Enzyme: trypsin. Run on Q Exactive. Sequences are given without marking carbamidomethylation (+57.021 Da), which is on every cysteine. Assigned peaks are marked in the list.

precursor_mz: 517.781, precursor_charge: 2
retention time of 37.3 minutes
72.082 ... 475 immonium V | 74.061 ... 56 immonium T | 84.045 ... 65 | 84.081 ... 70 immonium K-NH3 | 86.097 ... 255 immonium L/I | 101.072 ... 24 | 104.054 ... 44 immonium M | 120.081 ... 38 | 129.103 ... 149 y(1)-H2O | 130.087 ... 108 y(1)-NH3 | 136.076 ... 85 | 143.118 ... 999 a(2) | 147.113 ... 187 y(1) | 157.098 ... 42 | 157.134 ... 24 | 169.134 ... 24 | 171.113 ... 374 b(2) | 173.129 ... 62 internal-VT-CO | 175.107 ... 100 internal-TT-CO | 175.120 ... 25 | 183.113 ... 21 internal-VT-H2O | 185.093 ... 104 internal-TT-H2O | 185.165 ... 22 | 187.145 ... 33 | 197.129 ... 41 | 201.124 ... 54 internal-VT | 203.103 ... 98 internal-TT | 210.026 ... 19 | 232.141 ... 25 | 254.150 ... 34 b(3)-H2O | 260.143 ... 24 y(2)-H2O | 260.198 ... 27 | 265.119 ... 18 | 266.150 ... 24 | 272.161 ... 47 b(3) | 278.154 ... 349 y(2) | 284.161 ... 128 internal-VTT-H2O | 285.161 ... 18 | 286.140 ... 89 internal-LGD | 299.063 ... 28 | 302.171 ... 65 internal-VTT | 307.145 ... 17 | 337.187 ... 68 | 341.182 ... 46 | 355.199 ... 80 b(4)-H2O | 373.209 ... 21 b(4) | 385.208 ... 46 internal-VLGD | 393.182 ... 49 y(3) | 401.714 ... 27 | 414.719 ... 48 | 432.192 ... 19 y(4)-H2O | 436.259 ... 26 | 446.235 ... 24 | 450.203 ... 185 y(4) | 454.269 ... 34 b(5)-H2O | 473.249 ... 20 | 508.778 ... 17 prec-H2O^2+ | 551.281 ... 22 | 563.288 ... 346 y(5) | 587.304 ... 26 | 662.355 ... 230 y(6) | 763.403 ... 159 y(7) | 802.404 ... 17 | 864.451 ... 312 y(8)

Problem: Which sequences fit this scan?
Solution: AVTTVLGDMK (confidence 99%)

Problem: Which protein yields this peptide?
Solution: Uncharacterized protein (FUG_LOCUS355961, A0A2H3FKQ9, Gibberella zeae), residues 143 to 152.

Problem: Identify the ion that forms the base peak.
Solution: m/z 143.118 corresponds to a(2), i.e. the first 2 residues (AV), charge 1+, minus CO.

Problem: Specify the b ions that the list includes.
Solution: b2, b3 and b4.